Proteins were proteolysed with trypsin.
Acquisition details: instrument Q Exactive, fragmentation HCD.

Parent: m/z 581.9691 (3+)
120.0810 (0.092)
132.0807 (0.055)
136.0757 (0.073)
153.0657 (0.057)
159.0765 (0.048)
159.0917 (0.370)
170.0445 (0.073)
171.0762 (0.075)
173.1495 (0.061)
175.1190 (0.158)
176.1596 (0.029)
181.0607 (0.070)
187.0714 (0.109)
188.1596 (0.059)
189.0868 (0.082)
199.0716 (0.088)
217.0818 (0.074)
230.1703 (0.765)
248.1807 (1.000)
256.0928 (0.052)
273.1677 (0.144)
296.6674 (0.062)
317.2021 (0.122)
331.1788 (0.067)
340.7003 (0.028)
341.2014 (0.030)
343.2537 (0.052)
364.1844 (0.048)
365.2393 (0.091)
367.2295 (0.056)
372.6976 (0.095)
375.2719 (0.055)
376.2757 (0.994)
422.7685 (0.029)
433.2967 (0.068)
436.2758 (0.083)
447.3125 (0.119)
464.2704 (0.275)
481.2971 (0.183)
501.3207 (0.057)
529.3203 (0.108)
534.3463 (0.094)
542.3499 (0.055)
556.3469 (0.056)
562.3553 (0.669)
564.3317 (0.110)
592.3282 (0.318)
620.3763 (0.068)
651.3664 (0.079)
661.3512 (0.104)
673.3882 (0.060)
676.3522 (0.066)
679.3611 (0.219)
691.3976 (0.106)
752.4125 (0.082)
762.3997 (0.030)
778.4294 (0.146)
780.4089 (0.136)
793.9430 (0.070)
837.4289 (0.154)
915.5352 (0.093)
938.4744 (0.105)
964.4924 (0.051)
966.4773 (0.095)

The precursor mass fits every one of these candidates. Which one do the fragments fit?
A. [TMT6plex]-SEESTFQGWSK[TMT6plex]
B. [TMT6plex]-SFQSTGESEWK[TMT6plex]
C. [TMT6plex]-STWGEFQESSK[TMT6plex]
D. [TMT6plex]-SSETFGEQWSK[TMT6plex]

Final answer: B, [TMT6plex]-SFQSTGESEWK[TMT6plex].

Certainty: secure
Explained peaks: 376.28: y1; 230.17: whole tag; 562.36: y2; 159.09: imm. W; 592.33: b3; 464.27: b2; 679.36: b4; 837.43: b6; 778.43: y4; 273.17: y2-NH3++; 780.41: b5; 317.20: b1; 564.33: a3; 187.07: int GE; 691.40: y3; 938.47: a7; 661.35: b4-H2O; 966.48: b7; 120.08: imm. F; 199.07: int ES-H2O; 436.28: a2; 189.09: int ST; 752.41: a5; 651.37: a4; 171.08: int ST-H2O; 217.08: int ES; 673.39: y3-H2O; 964.49: y6; 159.08: int TG; 762.40: b5-H2O